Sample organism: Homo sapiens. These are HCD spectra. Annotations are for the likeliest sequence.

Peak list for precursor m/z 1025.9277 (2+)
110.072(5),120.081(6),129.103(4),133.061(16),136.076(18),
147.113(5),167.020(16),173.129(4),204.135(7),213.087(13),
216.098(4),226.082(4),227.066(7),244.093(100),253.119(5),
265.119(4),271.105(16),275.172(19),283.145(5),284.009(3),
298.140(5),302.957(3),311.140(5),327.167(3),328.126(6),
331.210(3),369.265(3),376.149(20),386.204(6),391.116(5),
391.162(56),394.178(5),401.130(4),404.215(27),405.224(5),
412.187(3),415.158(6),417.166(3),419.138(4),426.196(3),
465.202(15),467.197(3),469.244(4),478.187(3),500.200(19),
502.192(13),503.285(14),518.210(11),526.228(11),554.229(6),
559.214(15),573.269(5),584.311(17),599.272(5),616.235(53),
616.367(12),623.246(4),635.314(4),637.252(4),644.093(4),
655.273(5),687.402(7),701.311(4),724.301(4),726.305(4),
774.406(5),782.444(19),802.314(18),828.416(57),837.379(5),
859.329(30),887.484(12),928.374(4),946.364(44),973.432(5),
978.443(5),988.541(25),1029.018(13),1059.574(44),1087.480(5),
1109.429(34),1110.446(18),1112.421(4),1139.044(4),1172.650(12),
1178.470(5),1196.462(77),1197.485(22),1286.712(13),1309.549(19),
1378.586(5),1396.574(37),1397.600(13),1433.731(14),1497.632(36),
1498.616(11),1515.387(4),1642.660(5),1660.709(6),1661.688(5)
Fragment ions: y2 = 271.105; y3 = 328.126; y4 = 415.158; y5 = 502.192; y6 = 559.214; y7 = 616.235; y8 = 802.314; y9 = 859.329; y10 = 946.364; y11 = 1109.429; y12 = 1196.462; y13 = 1309.549; y14 = 1396.574; y15 = 1497.632; y16 = 1660.709; b2 = 244.093; b3 = 391.162; b4 = 554.229; b5 = 655.273; y12-H2O = 1178.470; y14-H2O = 1378.586; y16-H2O = 1642.660; b2-H2O = 226.082; b2-NH3 = 227.066; b6-H2O = 724.301; b7-H2O = 837.379; b9-H2O = 1087.480; a2 = 216.098; a4 = 526.228; int YT = 265.119; int FY-CO = 283.145; int FY = 311.140; int FYT-H2O = 394.178; int FYT = 412.187; imm H = 110.072; imm F = 120.081; imm Y = 136.076
Best candidate: DQFYTSLSYSGWGGSSGHD
Assignment confidence: near certain
Mods: none; Formula: C90H119N23O33; Calculated monoisotopic mass: 2049.8341 Da; Share of listed intensity explained: 52%; Cleavages seen: 16 of 18; Observed mass: 2049.841 Da; Order taken from the database: D1-Q2, H18-D19